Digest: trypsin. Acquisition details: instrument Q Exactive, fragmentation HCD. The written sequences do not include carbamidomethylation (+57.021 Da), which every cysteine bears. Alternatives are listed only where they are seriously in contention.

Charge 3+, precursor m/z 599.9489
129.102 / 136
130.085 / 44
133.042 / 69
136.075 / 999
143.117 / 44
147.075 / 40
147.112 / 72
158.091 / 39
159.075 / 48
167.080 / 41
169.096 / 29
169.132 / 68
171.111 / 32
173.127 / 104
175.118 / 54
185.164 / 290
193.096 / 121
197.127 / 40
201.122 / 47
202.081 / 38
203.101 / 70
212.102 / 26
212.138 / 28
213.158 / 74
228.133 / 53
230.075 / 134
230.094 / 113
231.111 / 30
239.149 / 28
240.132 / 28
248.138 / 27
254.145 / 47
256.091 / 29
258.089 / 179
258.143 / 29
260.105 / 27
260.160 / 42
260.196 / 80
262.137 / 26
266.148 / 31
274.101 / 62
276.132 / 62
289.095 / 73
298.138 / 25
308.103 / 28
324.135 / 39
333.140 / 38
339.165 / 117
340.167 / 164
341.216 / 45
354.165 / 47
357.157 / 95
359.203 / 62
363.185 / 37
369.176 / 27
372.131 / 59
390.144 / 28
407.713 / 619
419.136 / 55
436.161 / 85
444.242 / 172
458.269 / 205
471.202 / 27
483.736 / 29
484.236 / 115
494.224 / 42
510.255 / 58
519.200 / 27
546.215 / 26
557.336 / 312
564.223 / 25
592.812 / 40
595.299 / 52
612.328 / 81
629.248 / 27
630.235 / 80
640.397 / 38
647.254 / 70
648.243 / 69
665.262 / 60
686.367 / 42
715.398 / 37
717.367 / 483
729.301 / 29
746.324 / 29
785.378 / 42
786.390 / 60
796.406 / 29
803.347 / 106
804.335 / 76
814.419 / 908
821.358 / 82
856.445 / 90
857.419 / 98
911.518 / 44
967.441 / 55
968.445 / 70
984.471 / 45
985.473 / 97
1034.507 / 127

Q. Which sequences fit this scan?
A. {"QFCQTVGYPCVVRPS": "near certain"}

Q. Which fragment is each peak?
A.
* 133.042 = imm. C(cam)
* 136.075 = imm. Y
* 173.127 = internal-TV-CO
* 201.122 = internal-TV
* 203.101 = y2
* 230.094 = internal-PC-CO
* 240.132 = internal-TVG-H2O
* 248.138 = a2
* 258.089 = internal-PC
* 258.143 = internal-TVG
* 260.105 = internal-CV
* 276.132 = b2
* 289.095 = internal-CQ
* 308.103 = internal-FC
* 357.157 = internal-PCV
* 359.203 = y3
* 372.131 = internal-CQT-H2O
* 390.144 = internal-CQT
* 407.713 = y7++
* 419.136 = b3-NH3
* 436.161 = b3
* 458.269 = y4
* 546.215 = b4-H2O
* 557.336 = y5
* 564.223 = b4
* 612.328 = internal-PCVVR
* 647.254 = b5-H2O
* 648.243 = b5-NH3
* 665.262 = b5
* 717.367 = y6
* 746.324 = b6-H2O
* 796.406 = y7-H2O
* 803.347 = b7-H2O
* 804.335 = b7-NH3
* 814.419 = y7
* 821.358 = b7
* 1034.507 = y9

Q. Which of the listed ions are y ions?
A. y2, y3, y4, y5, y6, y7 and y9.

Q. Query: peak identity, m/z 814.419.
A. The peak at m/z 814.419 is y7: the last 7 residues (PCVVRPS), charge 1+.

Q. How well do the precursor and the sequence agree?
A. The calculated m/z is 599.9519, so the error is -5.0 ppm.